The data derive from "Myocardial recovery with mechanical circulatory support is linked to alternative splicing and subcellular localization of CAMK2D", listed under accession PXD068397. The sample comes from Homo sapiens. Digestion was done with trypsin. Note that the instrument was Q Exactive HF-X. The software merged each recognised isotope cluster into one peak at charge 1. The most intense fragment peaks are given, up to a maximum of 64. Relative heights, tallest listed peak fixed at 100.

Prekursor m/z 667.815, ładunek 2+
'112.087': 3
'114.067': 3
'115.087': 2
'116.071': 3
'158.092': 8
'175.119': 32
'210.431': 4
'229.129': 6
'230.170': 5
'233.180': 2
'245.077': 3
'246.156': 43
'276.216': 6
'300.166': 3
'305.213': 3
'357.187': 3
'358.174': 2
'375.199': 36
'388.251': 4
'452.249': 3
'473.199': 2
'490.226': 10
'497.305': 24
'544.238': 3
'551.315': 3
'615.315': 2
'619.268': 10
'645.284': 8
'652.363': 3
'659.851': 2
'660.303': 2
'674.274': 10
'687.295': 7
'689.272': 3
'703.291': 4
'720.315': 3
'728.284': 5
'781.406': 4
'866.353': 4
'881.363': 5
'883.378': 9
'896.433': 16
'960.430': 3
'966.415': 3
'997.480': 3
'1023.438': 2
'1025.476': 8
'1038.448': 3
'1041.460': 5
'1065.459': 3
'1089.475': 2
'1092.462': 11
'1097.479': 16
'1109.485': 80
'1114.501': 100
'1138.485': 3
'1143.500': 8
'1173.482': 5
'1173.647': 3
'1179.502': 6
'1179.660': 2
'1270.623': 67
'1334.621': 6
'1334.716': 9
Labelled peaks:
- 175.119: y1
- 246.156: y2
- 375.199: y3
- 490.226: y4
- 619.268: y5
- 720.315: y6
- 883.378: y7
- 452.249: b1
- 615.315: b2
- 960.430: b5
- 1089.475: b6
- 158.092: y1-17
- 229.129: y2-17
- 357.187: y3-18
- 358.174: y3-17
- 473.199: y4-17
- 703.291: y6-17
- 866.353: y7-17
- 551.315: b2-64
- 652.363: b3-64
- 781.406: b4-64
- 896.433: b5-64
- 1025.476: b6-64
- 1334.621: parent
- 112.087: Imm-R-17
- 305.213: tag ion
Plausible peptides:
* [+304.2071]-M[+15.9949]YTEDEAR [99%]
Modifications: a TMTpro tag on the N-terminus and oxidation on M1
Formula: C49[13C]7H88N12[15N]2O21S
Monoisotopic mass: 1333.6145 Da
Matched intensity: 34%
Protein's organism: Homo sapiens
Stretches of unproven order: none